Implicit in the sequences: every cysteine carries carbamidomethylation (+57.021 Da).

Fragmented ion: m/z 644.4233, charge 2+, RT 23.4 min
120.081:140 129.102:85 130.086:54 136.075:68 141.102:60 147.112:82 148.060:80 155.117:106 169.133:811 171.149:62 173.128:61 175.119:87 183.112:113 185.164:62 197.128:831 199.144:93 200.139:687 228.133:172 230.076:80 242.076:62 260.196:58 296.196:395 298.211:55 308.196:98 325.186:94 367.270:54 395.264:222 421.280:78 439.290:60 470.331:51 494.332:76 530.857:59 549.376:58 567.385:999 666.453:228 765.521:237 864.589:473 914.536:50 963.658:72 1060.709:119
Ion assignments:
147.112 → y1
260.196 → y2
470.331 → y4
567.385 → y5
666.453 → y6
765.521 → y7
864.589 → y8
963.658 → y9
1060.709 → y10
530.857 → y10^2
228.133 → b2
325.186 → b3
129.102 → y1-H2O
130.086 → y1-NH3
200.139 → a2
169.133 → int. PV-CO
171.149 → int. VV-CO
197.128 → int. PV
199.144 → int. VV
296.196 → int. PVV
298.211 → int. VVV
308.196 → int. PPI
395.264 → int. PVVV
421.280 → int. PPIL
494.332 → int. PVVVV
Potential peptides: {"NLPVVVVPPILK": "99%"}
Error: -0.4 ppm | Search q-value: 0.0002 | Precursor neutral mass: 1286.832 Da

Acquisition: Protein cleavage by trypsin. The fragmentation method was HCD, and the measurements were made on Q Exactive HF.